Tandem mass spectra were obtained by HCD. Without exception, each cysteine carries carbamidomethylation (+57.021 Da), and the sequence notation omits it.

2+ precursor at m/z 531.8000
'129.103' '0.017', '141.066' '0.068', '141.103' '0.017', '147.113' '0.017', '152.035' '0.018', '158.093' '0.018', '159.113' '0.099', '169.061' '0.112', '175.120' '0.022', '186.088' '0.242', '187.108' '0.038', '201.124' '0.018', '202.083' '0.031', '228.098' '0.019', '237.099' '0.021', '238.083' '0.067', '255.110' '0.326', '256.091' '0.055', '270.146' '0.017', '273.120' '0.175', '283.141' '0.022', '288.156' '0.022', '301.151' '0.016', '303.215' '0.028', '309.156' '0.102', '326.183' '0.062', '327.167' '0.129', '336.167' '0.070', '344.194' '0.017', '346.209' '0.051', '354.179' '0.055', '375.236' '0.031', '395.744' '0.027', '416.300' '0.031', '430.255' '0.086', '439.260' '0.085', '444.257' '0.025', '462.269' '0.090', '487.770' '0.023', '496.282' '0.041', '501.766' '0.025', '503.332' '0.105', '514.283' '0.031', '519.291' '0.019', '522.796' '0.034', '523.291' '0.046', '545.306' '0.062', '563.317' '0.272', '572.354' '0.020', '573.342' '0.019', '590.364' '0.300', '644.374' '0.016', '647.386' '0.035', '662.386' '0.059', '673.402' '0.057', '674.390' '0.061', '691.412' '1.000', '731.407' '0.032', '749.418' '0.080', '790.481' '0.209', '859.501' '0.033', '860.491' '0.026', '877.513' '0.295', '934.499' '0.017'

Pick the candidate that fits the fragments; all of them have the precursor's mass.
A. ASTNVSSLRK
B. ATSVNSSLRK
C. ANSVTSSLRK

Result: C, ANSVTSSLRK.

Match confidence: 0.99
Fragment ions: 129.103 is y1-H2O+, 147.113 is y1+, 158.093 is a2+, 159.113 is internal-SV-CO, 169.061 is b2-NH3+, 186.088 is b2+, 187.108 is internal-SV, 201.124 is internal-VT, 202.083 is internal-NS, 255.110 is b3-H2O+, 256.091 is b3-NH3+, 270.146 is internal-SVT-H2O, 273.120 is b3+, 283.141 is internal-NSV-H2O, 288.156 is internal-SVT, 301.151 is internal-NSV, 303.215 is y2+, 346.209 is y6++, 354.179 is b4-H2O+, 395.744 is y7++, 416.300 is y3+, 430.255 is y8-H2O++, 439.260 is y8++, 444.257 is internal-SSLR, 487.770 is y9-NH3++, 496.282 is y9++, 503.332 is y4+, 522.796 is precursor-H2O++, 523.291 is precursor-NH3++, 572.354 is y5-H2O+, 573.342 is y5-NH3+, 590.364 is y5+, 673.402 is y6-H2O+, 674.390 is y6-NH3+, 691.412 is y6+, 790.481 is y7+, 859.501 is y8-H2O+, 860.491 is y8-NH3+, 877.513 is y8+